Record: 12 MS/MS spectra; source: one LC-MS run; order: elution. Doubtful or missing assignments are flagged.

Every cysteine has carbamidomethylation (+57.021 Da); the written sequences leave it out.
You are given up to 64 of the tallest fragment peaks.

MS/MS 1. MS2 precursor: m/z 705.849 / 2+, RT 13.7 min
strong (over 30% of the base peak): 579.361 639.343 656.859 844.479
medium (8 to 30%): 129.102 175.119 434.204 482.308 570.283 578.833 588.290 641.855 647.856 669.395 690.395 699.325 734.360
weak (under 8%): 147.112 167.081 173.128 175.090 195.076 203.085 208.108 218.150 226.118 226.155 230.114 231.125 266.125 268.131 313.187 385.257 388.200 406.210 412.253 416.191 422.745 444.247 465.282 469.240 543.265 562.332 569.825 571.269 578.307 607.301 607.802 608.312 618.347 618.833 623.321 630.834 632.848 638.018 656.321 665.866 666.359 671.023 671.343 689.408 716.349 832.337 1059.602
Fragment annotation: 175.119 y1 +R; 385.257 y3 +PI; 482.308 y4 +P; 579.361 y5 +P; 844.479 y7 +HQ; 422.745 y7++; 1059.602 y9 +SK; 578.833 y10++ +P; 832.337 b7; 465.282 y4-NH3; 562.332 y5-NH3; 690.395 y6-NH3; 569.825 y10-H2O++; 469.240 b5-H3PO4; 734.360 b7-H3PO4; 656.859 precursor-H3PO4++; 226.118 internal QP; 266.125 internal HQ; 313.187 internal PSK; 578.307 internal PSKHQ
Best match: S(ph)SPSKHQPPPIR
Probability: 0.50
Alternative assignments: SS(ph)PSKHQPPPIR 0.45
These differ only in where the modification sits.

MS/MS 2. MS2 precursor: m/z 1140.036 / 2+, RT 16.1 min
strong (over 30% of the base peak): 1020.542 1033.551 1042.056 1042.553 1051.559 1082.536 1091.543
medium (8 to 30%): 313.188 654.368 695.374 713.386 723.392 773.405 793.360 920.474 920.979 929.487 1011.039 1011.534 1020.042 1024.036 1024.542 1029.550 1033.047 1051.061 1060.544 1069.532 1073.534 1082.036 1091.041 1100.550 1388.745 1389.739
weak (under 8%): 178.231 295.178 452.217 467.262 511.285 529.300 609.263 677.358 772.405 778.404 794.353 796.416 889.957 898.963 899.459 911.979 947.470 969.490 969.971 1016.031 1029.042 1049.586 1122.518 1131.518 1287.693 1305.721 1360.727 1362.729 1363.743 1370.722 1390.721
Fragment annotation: 529.300 y5; 713.386 y7 +PS; 654.368 b6; 313.188 y3-H2O; 511.285 y5-H2O; 695.374 y7-H2O; 796.416 y8-H3PO4; 1360.727 y13-H3PO4; 898.963 y16-H3PO4++; 723.392 b7-H3PO4; 1049.586 b10-H3PO4; 1287.693 b12-H3PO4; 1091.041 precursor-H3PO4++; 1131.518 precursor-NH3++; 899.459 y16-H3PO4++ M+1; 1091.543 precursor-H3PO4++ M+1
Best match: AQGQIRS(ph)PTKTHT(ph)PSPTSPK
Probability: 0.40
Alternative assignments: AQGQIRS(ph)PTKTHTPS(ph)PTSPK 0.20; AQGQIRS(ph)PTKTHTPSPTS(ph)PK 0.15
These differ only in where the modification sits.

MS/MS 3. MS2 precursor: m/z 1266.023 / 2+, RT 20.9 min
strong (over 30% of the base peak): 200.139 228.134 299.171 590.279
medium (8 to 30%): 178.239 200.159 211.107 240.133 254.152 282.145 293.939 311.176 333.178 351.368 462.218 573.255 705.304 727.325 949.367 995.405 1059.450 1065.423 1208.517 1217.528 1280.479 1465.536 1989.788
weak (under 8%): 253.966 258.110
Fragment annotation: 333.178 y3 +GEK; 462.218 y4 +E; 590.279 y5 +Q; 705.304 y6 +D; 949.367 y8 +ED; 1280.479 y11 +SED; 228.134 b2 +NL; 299.171 b3 +A; 573.255 y5-NH3; 211.107 b2-NH3; 282.145 b3-NH3; 200.139 a2; 254.152 internal PGV; 258.110 internal QE
Best match: NLAKPGVTSTS(ph)DSEDEDDQEGEK
Probability: 0.30
Alternative assignments: NLAKPGVTS(ph)TSDSEDEDDQEGEK 0.25; NLAKPGVTST(ph)SDSEDEDDQEGEK 0.15; NLAKPGVT(ph)STSDSEDEDDQEGEK 0.15
These differ only in where the modification sits.

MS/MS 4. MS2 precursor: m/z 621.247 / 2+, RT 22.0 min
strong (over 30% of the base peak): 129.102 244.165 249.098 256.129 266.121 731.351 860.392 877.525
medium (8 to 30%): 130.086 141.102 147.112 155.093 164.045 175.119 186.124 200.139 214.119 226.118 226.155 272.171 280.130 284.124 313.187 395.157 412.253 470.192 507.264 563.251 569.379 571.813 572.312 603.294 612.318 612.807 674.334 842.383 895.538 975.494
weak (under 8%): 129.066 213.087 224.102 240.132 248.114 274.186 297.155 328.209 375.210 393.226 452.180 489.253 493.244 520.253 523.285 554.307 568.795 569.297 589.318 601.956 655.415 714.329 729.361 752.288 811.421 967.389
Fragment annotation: 147.112 y1 +K; 244.165 y2 +P; 375.210 y3 +M; 489.253 y4 +N; 603.294 y5 +N; 674.334 y6 +A; 731.351 y7 +G; 860.392 y8 +E; 129.102 y1-H2O; 130.086 y1-NH3; 226.155 y2-H2O; 714.329 y7-NH3; 842.383 y8-H2O; 284.124 b3-H3PO4; 470.192 b5-H3PO4
Best match: (ac)-AS(ph)TEGANNMPK
Probability: 0.75
Alternative assignments: (ac)-AST(ph)EGANNMPK 0.20
These differ only in where the modification sits.

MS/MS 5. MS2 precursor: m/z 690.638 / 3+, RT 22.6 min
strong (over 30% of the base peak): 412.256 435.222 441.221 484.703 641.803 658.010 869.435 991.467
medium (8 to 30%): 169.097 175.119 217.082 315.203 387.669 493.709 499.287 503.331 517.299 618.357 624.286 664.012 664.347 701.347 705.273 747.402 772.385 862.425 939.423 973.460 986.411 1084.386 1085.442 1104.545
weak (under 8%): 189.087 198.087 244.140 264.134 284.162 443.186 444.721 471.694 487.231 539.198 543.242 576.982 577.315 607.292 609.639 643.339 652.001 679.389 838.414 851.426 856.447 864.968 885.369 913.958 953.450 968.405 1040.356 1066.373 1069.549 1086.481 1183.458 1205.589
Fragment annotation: 315.203 y3 +PAK; 412.256 y4 +P; 499.287 y5 +S; 701.347 y7 +SD; 772.385 y8 +A; 869.435 y9 +P; 435.222 y9++; 1069.549 y11 +TV; 244.140 b2 +RS; 539.198 b4 +S(ph)Q; 851.426 y9-H2O; 441.221 b4-H3PO4; 705.273 b6-H3PO4; 1084.386 b9-H2O; 1183.458 b10-H2O; 169.097 internal PA
Best match: RSS(ph)QPS(ph)PTTVPASDSPPAK
Probability: 0.80
Alternative assignments: RS(ph)SQPS(ph)PTTVPASDSPPAK 0.15
These differ only in where the modification sits.

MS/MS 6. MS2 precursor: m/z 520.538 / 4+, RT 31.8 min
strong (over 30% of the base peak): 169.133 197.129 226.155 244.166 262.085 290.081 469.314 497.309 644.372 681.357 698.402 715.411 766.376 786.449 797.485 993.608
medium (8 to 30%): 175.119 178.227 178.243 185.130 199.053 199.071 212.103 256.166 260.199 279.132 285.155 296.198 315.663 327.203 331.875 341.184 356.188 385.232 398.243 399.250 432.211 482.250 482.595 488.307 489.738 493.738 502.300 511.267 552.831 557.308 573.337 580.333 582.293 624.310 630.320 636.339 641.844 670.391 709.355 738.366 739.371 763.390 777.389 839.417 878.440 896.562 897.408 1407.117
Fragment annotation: 244.166 y2 +PK; 469.314 y4 +PK; 797.485 y7 +VTQ; 399.250 y7++; 896.562 y8 +V; 993.608 y9 +P; 497.309 y9++; 331.875 y9+++; 641.844 y11++ +CE; 226.155 y2-H2O; 488.307 y9-H2O++; 552.831 y10-H2O++; 681.357 b6-NH3; 341.184 b6-NH3++; 296.198 internal PVV
Best match: VKELNNVCEPVVTQPKPK
Probability: 0.90
Likely co-fragmented peptide: AAIAAAAAAAAAK/2 at m/z 521.31, with 256.166 b3; 327.203 b4; 398.243 b5; 502.300 y6; 573.337 y7; 644.372 y8; 715.411 y9; 786.449 y10

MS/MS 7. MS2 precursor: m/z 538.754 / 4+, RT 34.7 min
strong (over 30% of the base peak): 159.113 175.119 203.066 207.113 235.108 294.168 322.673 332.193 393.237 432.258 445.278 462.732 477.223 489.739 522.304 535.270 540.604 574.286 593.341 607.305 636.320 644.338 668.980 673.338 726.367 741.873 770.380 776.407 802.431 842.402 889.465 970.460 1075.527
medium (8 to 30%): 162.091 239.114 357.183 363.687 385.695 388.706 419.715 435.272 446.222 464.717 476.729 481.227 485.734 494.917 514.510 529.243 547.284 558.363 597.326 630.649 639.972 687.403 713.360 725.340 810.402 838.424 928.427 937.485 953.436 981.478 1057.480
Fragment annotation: 175.119 y1 +R; 432.258 y3 +KE; 547.284 y4 +D; 644.338 y5 +P; 322.673 y5++; 639.972 y15+++; 668.980 y16+++ +S; 235.108 b2 +FS; 713.360 y6-H3PO4; 357.183 y6-H3PO4++; 842.402 y7-H3PO4; 970.460 y8-H3PO4; 485.734 y8-H3PO4++; 535.270 y9-H3PO4++; 673.338 y11-H3PO4++; 741.873 y12-H3PO4++; 810.402 y13-H3PO4++; 207.113 a2
Best match: FSVTHHYLVQES(ph)PDKER
Probability: 0.99
Likely co-fragmented peptide: RHVFGESDELIGQK/3 at m/z 538.95, with 294.168 b2; 332.193 y3; 393.237 b3; 445.278 y4; 558.363 y5; 597.326 b5; 687.403 y6; 726.367 b6; 802.431 y7; 889.465 y8; 928.427 b8; 1057.480 b9; 1075.527 y10

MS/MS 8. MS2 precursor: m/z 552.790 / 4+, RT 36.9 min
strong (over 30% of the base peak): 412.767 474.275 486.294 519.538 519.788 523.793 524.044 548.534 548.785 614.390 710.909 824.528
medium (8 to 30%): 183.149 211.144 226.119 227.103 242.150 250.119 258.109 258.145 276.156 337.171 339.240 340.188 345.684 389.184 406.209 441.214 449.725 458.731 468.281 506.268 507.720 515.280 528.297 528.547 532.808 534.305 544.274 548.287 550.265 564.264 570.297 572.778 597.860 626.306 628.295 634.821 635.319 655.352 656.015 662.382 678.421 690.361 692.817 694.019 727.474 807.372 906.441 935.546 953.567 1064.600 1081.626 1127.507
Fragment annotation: 276.156 y2 +EK; 486.294 y4 +PL; 614.390 y5 +K; 727.474 y6 +I; 824.528 y7 +P; 412.767 y7++; 953.567 y8 +E; 1081.626 y9 +Q; 597.860 y10++ +I; 662.382 y11++ +E; 710.909 y12++ +P; 474.275 y12+++; 694.019 y17+++; 406.209 b3 +KNY; 534.305 b4 +K; 507.720 b8++; 564.264 b9++ +I; 628.295 b10++ +Q; 692.817 b11++ +E; 258.145 y2-H2O; 468.281 y4-H2O; 1064.600 y9-NH3; 532.808 y9-NH3++; 226.119 b2-NH3; 389.184 b3-NH3; 690.361 b6-H3PO4; 345.684 b6-H3PO4++; 458.731 b8-H3PO4++; 528.297 precursor-H3PO4++++; 548.287 precursor-H2O++++; 548.534 precursor-NH3++++; 183.149 internal PI-CO; 211.144 internal PI; 227.103 internal PE; 242.150 internal IQ; 258.109 internal QE; 339.240 internal PIK; 340.188 internal PEI; 678.421 internal PIKPLE; 528.547 precursor-H3PO4++++ M+1; 548.785 precursor-NH3++++ M+1
Best match: KNYKSS(ph)PEIQEPIKPLEK
Probability: 0.75
Alternative assignments: KNYKS(ph)SPEIQEPIKPLEK 0.20
These differ only in where the modification sits.

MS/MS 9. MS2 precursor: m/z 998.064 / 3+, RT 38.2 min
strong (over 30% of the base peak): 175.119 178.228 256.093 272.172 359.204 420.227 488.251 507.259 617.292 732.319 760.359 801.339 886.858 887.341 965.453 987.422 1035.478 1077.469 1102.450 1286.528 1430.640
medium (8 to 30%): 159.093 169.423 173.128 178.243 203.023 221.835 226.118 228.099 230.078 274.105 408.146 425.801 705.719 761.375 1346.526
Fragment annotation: 175.119 y1 +R; 272.172 y2 +P; 359.204 y3 +S; 488.251 y4 +E; 617.292 y5 +E; 732.319 y6 +D; 274.105 b3 +DGT; 1035.478 b11; 801.339 y7-H3PO4; 987.422 y8-H3PO4; 1102.450 y9-H3PO4; 1346.526 y11-H3PO4; 886.858 y16-H3PO4++; 256.093 b3-H2O; 226.118 internal PQ; 420.227 internal PPPQ; 507.259 internal PPPQS; 159.093 imm W
Best match: DGTAPPPQSPSSPGSGQDEDWS(ph)DEESPR
Probability: 0.90

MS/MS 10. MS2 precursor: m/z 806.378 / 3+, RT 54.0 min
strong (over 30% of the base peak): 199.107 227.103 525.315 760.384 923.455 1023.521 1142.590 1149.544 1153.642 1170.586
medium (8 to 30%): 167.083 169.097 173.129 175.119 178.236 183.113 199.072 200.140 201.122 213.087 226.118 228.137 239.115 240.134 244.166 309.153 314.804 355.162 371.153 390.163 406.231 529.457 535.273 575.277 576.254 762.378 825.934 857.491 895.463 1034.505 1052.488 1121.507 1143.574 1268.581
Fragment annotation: 406.231 y4; 535.273 y5 +E; 760.384 y7 +PQ; 923.455 y8 +Y; 1052.488 y9 +E; 1149.544 y10 +P; 575.277 y10++; 1121.507 b10; 1268.581 b11 +F; 525.315 b5-H3PO4; 895.463 b9-H3PO4; 1023.521 b10-H3PO4; 1170.586 b11-H3PO4; 173.129 internal TV-CO; 183.113 internal TV-H2O; 199.107 internal PE-CO; 201.122 internal TV; 226.118 internal PQ; 227.103 internal PE; 355.162 internal PQE
Best match: RTVS(ph)VPSEGQFPEYPQEGTTK
Probability: 0.70
Alternative assignments: RT(ph)VSVPSEGQFPEYPQEGTTK 0.15; RTVSVPS(ph)EGQFPEYPQEGTTK 0.05
These differ only in where the modification sits.

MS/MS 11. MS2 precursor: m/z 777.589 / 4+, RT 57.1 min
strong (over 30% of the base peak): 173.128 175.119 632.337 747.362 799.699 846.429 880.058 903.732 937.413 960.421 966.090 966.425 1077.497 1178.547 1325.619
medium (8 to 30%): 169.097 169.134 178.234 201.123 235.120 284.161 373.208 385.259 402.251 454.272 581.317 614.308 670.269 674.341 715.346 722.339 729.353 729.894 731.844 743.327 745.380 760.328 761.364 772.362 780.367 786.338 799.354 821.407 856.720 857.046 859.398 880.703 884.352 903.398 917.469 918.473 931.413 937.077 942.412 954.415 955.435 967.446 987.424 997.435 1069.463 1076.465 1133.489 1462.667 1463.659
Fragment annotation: 175.119 y1 +R; 402.251 y3 +NI; 632.337 y5 +TE; 747.362 y6 +D; 846.429 y7 +V; 917.469 y8 +A; 1077.497 y9 +C; 1178.547 y10 +T; 1325.619 y11 +F; 1462.667 y12 +H; 731.844 y12++; 780.367 y13++ +P; 799.354 y19+++; 201.123 b2 +IS; 373.208 b4 +TA; 729.353 y6-H2O; 284.161 b3-H2O; 173.128 a2; 918.473 y8 M+1; 1463.659 y12 M+1
Best match: ISTAS(ph)GDGRHYCYPHFTCAVDTENIR
Probability: 0.60
Alternative assignments: ISTASGDGRHY(ph)CYPHFTCAVDTENIR 0.20; IST(ph)ASGDGRHYCYPHFTCAVDTENIR 0.10; ISTASGDGRHYCY(ph)PHFTCAVDTENIR 0.05
These differ only in where the modification sits.

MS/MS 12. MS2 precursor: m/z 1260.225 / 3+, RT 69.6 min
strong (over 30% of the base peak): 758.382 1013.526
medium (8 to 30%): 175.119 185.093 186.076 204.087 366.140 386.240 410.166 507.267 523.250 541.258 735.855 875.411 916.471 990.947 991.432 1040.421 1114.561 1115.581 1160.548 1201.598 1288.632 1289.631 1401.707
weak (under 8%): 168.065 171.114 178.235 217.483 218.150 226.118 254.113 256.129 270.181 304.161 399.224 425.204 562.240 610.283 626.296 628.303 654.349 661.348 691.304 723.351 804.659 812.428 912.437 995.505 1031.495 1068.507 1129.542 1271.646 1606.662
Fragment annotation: none made
Best match: unidentified

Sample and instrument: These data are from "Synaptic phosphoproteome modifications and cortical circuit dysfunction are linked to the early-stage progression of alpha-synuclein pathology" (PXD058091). The biological material was derived from Mus musculus. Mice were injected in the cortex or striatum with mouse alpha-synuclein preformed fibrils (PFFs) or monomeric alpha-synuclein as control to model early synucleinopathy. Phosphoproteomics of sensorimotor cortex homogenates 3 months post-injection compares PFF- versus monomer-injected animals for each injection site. Conditions of this sample: strain: C57; material: sensorimotor cortex homogenate; treatment: monomeric alpha-synuclein (control); time: 3 months post-injection; extract: phosphopeptide enrichment (PolyMAC). Digest: trypsin. Fragmentation: HCD; instrument: Orbitrap Fusion Lumos.